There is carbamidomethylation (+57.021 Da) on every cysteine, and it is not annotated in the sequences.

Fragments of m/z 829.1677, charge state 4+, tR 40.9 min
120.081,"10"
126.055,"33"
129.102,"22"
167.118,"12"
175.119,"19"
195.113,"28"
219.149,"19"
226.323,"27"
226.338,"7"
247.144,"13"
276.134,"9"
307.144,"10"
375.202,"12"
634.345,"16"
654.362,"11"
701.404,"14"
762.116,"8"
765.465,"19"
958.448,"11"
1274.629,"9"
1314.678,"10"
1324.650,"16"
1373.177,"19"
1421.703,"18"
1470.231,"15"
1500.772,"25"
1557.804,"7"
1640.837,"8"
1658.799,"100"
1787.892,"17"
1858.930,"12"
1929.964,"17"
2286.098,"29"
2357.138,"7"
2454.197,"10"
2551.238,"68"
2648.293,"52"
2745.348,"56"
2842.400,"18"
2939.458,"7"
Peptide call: VFQPPPPPPAPSGDAATEKDRGPGGQQPPQHR
Estimated confidence: 99%
Molecular formula: C145H221N45O45
Precursor mass error: +0.9 ppm
Bond coverage: 16 of 31
Observed mass: 3312.642 Da
Ion assignments: F immonium 120.081 | int. PP-CO 167.118 | y1+ 175.119 | int. PP 195.113 | a2+ 219.149 | b2+ 247.144 | int. FQ 276.134 | b3+ 375.202 | y5+ 634.345 | y12+ 1314.678 | y26++ 1324.650 | y27++ 1373.177 | y28++ 1421.703 | y29++ 1470.231 | y14+ 1557.804 | y16+ 1787.892 | y17+ 1858.930 | y18+ 1929.964 | y22+ 2286.098 | y23+ 2357.138 | y24+ 2454.197 | y25+ 2551.238 | y26+ 2648.293 | y27+ 2745.348 | y28+ 2842.400 | y29+ 2939.458

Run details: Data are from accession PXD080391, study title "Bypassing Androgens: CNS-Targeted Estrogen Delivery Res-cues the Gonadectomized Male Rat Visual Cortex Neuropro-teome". The sample analysed here came from Rattus norvegicus. Conditions of this sample: strain: Brown Norway; material: visual cortex; treatment: orchiectomy. For digestion, trypsin was used. For these measurements the instrument was Orbitrap Exploris 480.